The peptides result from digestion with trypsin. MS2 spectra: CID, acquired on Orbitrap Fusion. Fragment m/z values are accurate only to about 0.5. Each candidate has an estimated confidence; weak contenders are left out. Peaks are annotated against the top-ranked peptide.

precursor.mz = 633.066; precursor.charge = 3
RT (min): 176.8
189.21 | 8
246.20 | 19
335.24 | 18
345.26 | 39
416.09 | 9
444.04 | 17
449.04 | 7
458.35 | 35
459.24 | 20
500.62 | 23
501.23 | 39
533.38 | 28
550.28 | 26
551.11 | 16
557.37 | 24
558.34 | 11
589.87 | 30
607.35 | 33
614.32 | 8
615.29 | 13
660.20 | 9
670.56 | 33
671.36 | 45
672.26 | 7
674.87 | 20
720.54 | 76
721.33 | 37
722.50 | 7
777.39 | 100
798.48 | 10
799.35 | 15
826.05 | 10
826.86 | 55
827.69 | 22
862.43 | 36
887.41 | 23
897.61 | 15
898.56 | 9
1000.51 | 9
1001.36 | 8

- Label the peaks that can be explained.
  y(2) +AR (246.20) | y(3) +V (345.26) | y(4) +L (458.35) | y(5) +V (557.37) | y(6) +L (670.56) | y(7) +Q (798.48) | y(8) +V (897.61) | b(7) (887.41) | b(8) +I (1000.51) | b(8)(2+) (501.23) | b(9)(2+) +V (550.28) | b(10)(2+) +Q (614.32) | b(11)(2+) +L (671.36) | b(12)(2+) +V (720.54) | b(13)(2+) +L (777.39) | b(14)(2+) +V (826.86) | b(15)(2+) +A (862.43) | y(5) isotope (558.34) | y(8) isotope (898.56)

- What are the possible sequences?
  (+229.16)-VPYAIGGIVQLVLVAR
How sure: 0.99
Competing matches: -

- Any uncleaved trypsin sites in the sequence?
  There are none.

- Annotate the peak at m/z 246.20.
  m/z 246.20 represents y(2), namely the last 2 residues (AR), charge 1+.